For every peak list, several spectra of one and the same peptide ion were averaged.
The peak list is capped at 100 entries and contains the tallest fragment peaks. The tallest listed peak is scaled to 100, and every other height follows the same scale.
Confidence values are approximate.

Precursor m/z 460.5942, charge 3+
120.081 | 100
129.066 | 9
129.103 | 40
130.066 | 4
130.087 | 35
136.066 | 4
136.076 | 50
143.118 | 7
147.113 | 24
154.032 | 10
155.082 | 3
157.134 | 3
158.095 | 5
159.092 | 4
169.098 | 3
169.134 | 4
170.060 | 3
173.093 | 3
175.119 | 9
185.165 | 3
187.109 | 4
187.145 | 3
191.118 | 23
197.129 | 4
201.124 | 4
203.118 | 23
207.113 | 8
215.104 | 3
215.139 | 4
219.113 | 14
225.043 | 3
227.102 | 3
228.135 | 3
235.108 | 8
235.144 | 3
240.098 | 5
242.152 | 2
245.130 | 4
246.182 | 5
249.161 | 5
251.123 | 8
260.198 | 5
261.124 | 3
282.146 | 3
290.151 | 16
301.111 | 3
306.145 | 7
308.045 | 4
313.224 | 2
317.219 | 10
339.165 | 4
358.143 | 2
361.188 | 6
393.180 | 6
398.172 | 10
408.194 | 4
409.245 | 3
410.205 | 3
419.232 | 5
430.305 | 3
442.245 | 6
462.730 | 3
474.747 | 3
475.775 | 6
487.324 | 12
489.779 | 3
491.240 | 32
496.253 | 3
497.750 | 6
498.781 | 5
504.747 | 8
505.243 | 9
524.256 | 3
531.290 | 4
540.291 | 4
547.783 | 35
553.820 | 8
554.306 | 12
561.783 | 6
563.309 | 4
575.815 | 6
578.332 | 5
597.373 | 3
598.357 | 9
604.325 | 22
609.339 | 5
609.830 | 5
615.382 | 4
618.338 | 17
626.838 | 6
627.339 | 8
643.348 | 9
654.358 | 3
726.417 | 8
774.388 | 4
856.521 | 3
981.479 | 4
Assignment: AFAAYLQQGLGLK, probability 99%
PTMs: none
Elemental formula: C65H102N16O17
Calculated mass: 1378.7609 Da
Matched intensity: 45%
From protein: Long-chain-fatty-acid--CoA ligase (fadD, P69451)
Residues: 60-72
Order taken from the database: A1-F2, L6-Q7
Identified fragments:
147.11,y1
260.20,y2
317.22,y3
430.31,y4
487.32,y5
615.38,y6
856.52,y8
219.11,b2
290.15,b3
361.19,b4
524.26,b5
129.10,y1-H2O
130.09,y1-NH3
598.36,y6-NH3
726.42,y7-NH3
191.12,a2
496.25,a5
228.14,int GLG
306.15,int AAY
419.23,int AAYL
120.08,Imm-F
136.08,Imm-Y

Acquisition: Organism of origin: Escherichia coli. Fragmentation was carried out by HCD.